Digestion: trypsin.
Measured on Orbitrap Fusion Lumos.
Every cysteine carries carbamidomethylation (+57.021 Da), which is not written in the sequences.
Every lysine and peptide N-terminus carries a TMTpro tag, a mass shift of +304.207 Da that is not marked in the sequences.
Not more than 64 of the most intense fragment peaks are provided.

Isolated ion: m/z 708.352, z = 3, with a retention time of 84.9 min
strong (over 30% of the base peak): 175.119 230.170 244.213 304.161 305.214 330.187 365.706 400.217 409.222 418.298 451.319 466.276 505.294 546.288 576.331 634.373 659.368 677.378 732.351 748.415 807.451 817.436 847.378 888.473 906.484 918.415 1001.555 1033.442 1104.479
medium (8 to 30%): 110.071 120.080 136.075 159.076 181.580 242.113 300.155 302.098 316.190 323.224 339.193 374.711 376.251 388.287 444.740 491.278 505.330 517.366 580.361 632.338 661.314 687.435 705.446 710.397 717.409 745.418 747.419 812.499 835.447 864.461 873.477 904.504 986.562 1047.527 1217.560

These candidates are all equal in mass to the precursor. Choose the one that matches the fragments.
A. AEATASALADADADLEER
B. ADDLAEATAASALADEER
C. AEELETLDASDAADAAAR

A, AEATASALADADADLEER.

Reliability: 99%
Fragment ions: int. AS (159.076); y1 (175.119); int. LAD (300.155); int. DAD (302.098); y2 (304.161); intact tag (305.214); b1 (376.251); b2 (505.294); y4 (546.288); b3 (576.331); b4-H2O (659.368); y5 (661.314); b4 (677.378); y6 (732.351); b5 (748.415); a6 (807.451); b6-H2O (817.436); b6 (835.447); y7 (847.378); b7-H2O (888.473); b7 (906.484); y8 (918.415); b8-H2O (1001.555); y9 (1033.442); y10 (1104.479); y11 (1217.560)